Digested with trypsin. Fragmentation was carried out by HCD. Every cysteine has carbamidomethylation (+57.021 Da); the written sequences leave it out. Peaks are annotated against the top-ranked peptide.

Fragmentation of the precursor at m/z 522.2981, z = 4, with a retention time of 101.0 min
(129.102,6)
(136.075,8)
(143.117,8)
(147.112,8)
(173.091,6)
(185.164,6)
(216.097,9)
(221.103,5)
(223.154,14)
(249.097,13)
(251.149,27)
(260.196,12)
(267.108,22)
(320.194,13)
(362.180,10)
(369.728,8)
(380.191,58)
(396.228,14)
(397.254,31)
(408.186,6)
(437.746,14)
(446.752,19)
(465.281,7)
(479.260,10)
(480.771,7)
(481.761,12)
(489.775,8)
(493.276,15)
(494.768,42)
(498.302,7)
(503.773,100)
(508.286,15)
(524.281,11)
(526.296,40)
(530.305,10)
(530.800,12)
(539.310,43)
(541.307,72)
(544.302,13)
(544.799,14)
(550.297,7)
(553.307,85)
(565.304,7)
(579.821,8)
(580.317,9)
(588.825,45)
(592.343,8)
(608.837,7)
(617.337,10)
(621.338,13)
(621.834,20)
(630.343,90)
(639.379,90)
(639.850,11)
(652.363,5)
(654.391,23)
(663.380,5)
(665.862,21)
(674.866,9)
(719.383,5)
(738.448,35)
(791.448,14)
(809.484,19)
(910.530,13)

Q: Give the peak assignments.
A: y1 147.112, y2 260.196, y3 397.254, y4 526.296, y5 639.379, y5(2+) 320.194, y6 738.448, y6(2+) 369.728, y7 809.484, y8 910.530, b4 541.307, b5 654.391, b6 791.448, b6(2+) 396.228, b7(2+) 446.752, b8(2+) 503.773, b9(2+) 553.307, b10(2+) 588.825, b12(2+) 674.866, y1-H2O 129.102, y4-H2O 508.286, y12-NH3(2+) 639.850, b4-NH3 524.281, b7-H2O(2+) 437.746, b8-H2O(2+) 494.768, b9-H2O(2+) 544.302, b9-NH3(2+) 544.799, b10-H2O(2+) 579.821, b10-NH3(2+) 580.317, b11-H2O(2+) 630.343, b12-H2O(2+) 665.862, internal AT 173.091, internal TN 216.097, internal LH-CO 223.154, internal EH-H2O 249.097, internal LH 251.149, internal EH 267.108, internal LEH-H2O 362.180, internal LEH 380.191, internal IDLH 479.260, internal LEHI 493.276

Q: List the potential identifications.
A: (carb)-RLIDLHTNVATAVLEHIK (prob. 99%)

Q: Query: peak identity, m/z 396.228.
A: That's b6(2+) at m/z 396.228, in other words the first 6 residues (RLIDLH), charge 2+.